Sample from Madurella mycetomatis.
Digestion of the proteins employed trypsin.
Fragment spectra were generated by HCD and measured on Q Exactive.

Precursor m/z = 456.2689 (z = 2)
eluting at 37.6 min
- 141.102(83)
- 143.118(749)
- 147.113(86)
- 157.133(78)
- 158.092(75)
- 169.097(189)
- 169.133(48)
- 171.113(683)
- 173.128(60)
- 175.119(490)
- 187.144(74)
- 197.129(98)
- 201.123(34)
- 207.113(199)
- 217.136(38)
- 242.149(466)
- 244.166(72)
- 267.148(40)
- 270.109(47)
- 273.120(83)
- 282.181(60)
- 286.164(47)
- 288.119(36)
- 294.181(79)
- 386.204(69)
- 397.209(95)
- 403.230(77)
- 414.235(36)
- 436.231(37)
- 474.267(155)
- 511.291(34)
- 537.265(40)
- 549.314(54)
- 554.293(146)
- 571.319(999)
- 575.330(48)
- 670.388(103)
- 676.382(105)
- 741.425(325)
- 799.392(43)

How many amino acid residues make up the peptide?
A total of 9 residues.

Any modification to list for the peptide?
None.

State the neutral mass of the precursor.
That works out to 910.523 Da: (m/z − 1.00728) × 2.

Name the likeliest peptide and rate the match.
{"GIAVPALDR": "almost certain"}

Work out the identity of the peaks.
141.102 int. PA-CO
143.118 a2
158.092 y1-NH3
169.097 int. PA
169.133 int. VP-CO
171.113 b2
175.119 y1
197.129 int. VP
242.149 b3
273.120 y2-NH3
282.181 int. PAL
286.164 y5++
386.204 y3-NH3
397.209 int. PALD
403.230 y3
474.267 y4
554.293 y5-NH3
571.319 y5
670.388 y6
741.425 y7

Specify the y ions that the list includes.
y1, y3, y4, y5, y6 and y7.